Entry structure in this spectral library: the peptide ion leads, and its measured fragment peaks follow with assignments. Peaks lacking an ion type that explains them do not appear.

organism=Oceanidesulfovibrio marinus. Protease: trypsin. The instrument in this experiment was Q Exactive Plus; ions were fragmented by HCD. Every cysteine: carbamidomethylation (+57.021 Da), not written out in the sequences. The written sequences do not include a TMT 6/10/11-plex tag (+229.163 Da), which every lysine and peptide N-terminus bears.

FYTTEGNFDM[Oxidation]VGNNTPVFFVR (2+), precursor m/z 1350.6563
1318.654, 100 <precursor-CH4SO++>
377.238, 24 <b1>
230.170, 21 <tag ion>
175.119, 19 <y1>
1304.598, 18 <b9>
871.439, 18 <b5>
540.301, 17 <b2>
764.445, 17 <y6>
1332.708, 13 <y12-CH4SO>
641.349, 13 <b3>
1342.144, 12 <precursor-NH3++>
349.243, 12 <a1>
1150.598, 9 <y10>
742.395, 9 <b4>
568.324, 7 <y4>
1042.502, 7 <b7>
421.255, 7 <y3>
1765.864, 6 <y16-CH4SO>
512.306, 5 <a2>
1396.703, 5 <y12>
928.464, 5 <b6>
1189.569, 5 <b8>
1341.645, 5 <precursor-H2O++>
1249.670, 4 <y11>
865.492, 4 <y7>
1829.864, 4 <y16>
274.187, 4 <y2>
843.443, 3 <a5>
979.536, 3 <y8>
1161.578, 3 <a8>
1093.585, 3 <y9>
1448.735, 3 <y13-CH4SO iso1>
1486.700, 2 <b11-CH4SO>
1014.509, 2 <a7>
1447.730, 2 <y13-CH4SO>
747.419, 2 <y6-NH3>
1451.632, 2 <b10>
724.387, 2 <b4-H2O>
1550.703, 2 <b11>
1894.901, 2 <y17-CH4SO>
2260.057, 2 <y20-CH4SO>
853.427, 2 <b5-H2O>
848.467, 2 <y7-NH3>
613.355, 2 <a3>
1995.944, 2 <y18-CH4SO>
1594.796, 2 <y14-CH4SO>
1388.640, 2 <b10-CH4SO iso1>
1657.762, 2 <b13-CH4SO>
1387.634, 2 <b10-CH4SO>
1936.854, 1 <b15>
1771.816, 1 <b14-CH4SO>
551.299, 1 <y4-NH3>
491.263, 1 <internal PVFF>
714.400, 1 <a4>
1658.792, 1 <y14>
1708.838, 1 <y15-CH4SO>
197.129, 1 <internal PV>
1511.729, 1 <y13>
667.393, 1 <y5>
2324.070, 1 <y20>
Confidence: 99%

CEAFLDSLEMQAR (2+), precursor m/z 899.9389
834.413, 100 <y7>
965.460, 75 <b6>
230.170, 60 <tag ion>
519.243, 51 <b2>
175.119, 50 <y1>
505.254, 42 <y4>
390.200, 42 <b1>
590.279, 39 <b3>
737.348, 33 <b4>
1294.624, 24 <b9>
1280.629, 20 <y11>
850.433, 20 <b5>
890.932, 17 <precursor-H2O++>
949.441, 16 <y8>
1209.591, 15 <y10>
362.205, 15 <a1>
1062.525, 14 <y9>
491.248, 13 <a2>
229.129, 12 <y2-NH3>
1410.674, 12 <y12 iso1>
1409.675, 11 <y12>
1052.491, 10 <b7>
357.188, 10 <y3-NH3>
158.092, 10 <y1-NH3>
246.155, 9 <y2>
260.105, 8 <internal MQ>
374.214, 8 <y3>
488.228, 8 <y4-NH3>
1165.574, 8 <b8>
1147.567, 7 <b8-H2O>
634.298, 6 <y5>
1425.654, 6 <b10>
747.377, 6 <y6>
1035.478, 6 <b7-H2O iso1>
1553.720, 5 <b11>
157.108, 5 <y1-H2O>
1034.480, 5 <b7-H2O>
201.123, 5 <internal SL>
243.133, 4 <internal LE>
709.355, 4 <a4>
1624.740, 4 <b12>
562.285, 4 <a3>
173.128, 4 <internal SL-CO>
229.118, 4 <internal LD>
101.071, 4 <Imm-Q>
102.055, 4 <Imm-E>
Confidence: 99%

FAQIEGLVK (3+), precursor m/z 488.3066
376.275, 100 <y1>
576.333, 60 <b3>
475.344, 59 <y2>
120.081, 32 <Imm-F>
645.450, 26 <y4>
230.170, 26 <tag ion>
875.482, 23 <b6>
102.055, 16 <Imm-E>
689.419, 15 <b4>
448.275, 12 <b2>
818.460, 7 <b5>
377.239, 6 <b1>
588.428, 5 <y3>
548.339, 5 <a3>
774.493, 5 <y5>
238.175, 4 <y2++>
300.155, 4 <internal IEG>
988.567, 3 <b7>
661.422, 3 <a4>
101.071, 3 <Imm-Q>
Confidence: 99%